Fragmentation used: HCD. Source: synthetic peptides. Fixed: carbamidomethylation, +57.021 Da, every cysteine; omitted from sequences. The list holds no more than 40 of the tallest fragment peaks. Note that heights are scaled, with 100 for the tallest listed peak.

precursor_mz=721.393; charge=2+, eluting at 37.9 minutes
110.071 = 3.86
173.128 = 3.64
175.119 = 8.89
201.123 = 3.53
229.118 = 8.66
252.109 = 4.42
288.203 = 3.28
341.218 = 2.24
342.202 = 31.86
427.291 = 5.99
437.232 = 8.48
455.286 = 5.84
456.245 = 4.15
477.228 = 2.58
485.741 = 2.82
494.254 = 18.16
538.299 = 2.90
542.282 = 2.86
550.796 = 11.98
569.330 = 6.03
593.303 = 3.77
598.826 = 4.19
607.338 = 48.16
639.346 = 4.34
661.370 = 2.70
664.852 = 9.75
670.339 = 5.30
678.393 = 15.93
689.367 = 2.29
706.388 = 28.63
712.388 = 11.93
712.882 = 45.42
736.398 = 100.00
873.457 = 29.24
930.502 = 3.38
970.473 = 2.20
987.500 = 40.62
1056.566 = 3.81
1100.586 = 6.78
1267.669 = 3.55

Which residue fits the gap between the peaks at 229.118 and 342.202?
The step is 113.084; leucine or isoleucine (L/I) has residue mass 113.084 and matches it.

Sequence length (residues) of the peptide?
12 residues in total.

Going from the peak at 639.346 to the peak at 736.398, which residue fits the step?
gap=97.052; residue=proline (P); residue mass=97.053

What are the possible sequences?
LDLINHPTSYIR
Probability correct: 99%
Alternatives: none found

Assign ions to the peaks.
175.12 (y1), 288.20 (y2), 538.30 (y4), 639.35 (y5), 736.40 (y6), 873.46 (y7), 437.23 (y7 2+), 987.50 (y8), 494.25 (y8 2+), 1100.59 (y9), 550.80 (y9 2+), 607.34 (y10 2+), 664.85 (y11 2+), 229.12 (b2), 342.20 (b3), 455.29 (b4), 569.33 (b5), 706.39 (b6), 1267.67 (b11), 970.47 (y8-NH3), 485.74 (y8-NH3 2+), 542.28 (y9-NH3 2+), 598.83 (y10-NH3 2+), 689.37 (b6-NH3), 201.12 (a2), 427.29 (a4), 678.39 (a6), 712.39 (p-H2O 2+), 712.88 (p-NH3 2+), 252.11 (internal NH), 341.22 (internal LIN), 456.25 (internal DLIN), 110.07 (imm. H)

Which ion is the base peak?
The signal at m/z 736.398 is annotated y6: the last 6 residues (PTSYIR), charge 1+.